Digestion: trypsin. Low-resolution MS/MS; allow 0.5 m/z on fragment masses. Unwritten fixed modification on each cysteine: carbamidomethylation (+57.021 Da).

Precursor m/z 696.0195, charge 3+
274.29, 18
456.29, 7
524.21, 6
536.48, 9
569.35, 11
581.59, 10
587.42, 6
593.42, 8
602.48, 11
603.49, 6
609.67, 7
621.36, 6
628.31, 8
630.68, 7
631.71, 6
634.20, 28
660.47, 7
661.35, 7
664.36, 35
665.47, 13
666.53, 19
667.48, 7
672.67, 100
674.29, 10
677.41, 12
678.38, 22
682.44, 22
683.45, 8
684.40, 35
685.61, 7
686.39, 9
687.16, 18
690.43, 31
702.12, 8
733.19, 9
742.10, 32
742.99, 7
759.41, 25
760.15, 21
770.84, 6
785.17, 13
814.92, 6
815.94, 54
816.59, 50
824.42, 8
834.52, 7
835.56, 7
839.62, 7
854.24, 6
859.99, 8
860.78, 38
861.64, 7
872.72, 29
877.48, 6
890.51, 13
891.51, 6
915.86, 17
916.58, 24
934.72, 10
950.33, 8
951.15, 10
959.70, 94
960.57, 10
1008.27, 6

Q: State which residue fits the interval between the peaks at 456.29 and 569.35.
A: The peaks are 113.06 apart, matching leucine or isoleucine (L/I) with residue mass 113.08.

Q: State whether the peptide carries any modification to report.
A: None to report.

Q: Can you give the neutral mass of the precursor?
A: Neutral mass: 2085.037 Da; formula: (m/z − 1.00728) × 3.

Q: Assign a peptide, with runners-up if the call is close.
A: APSSLLDALEQHYQSLEGK
Certainty: 99%

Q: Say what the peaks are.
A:
y6: 661.35
y7: 824.42
y12^2+: 702.12
y13^2+: 759.41
y14^2+: 815.94
y15^2+: 872.72
y16^2+: 915.86
y17^2+: 959.70
y18^2+: 1008.27
y18^3+: 672.67
b5: 456.29
b6: 569.35
b7: 684.40
b16^2+: 877.48
y9-H2O^2+: 536.48
prec-H2O^3+: 690.43

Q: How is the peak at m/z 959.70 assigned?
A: m/z 959.70, ion y17^2+, the last 17 residues (SSLLDALEQHYQSLEGK), charge 2+.